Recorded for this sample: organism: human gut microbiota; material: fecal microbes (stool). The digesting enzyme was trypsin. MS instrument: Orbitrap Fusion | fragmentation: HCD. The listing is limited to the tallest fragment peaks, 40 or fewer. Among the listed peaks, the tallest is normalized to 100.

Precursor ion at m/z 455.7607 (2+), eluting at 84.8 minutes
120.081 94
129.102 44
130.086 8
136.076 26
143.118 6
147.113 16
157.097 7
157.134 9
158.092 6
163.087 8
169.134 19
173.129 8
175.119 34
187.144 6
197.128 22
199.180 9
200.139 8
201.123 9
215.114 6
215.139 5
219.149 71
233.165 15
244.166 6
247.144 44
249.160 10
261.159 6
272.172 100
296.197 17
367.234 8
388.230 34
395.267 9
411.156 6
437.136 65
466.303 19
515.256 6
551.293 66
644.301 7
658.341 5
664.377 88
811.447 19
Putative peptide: VFLYGVGR, 50%; VFIYGVGR, 50%
Peak identities for the first candidate: 175.119 [y1], 388.230 [y4], 551.293 [y5], 664.377 [y6], 811.447 [y7], 247.144 [b2], 158.092 [y1-NH3], 215.114 [y2-NH3], 219.149 [a2], 129.102 [int. GV-CO], 157.097 [int. GV], 233.165 [int. FL-CO], 261.159 [int. FL], 120.081 [imm. F], 136.076 [imm. Y]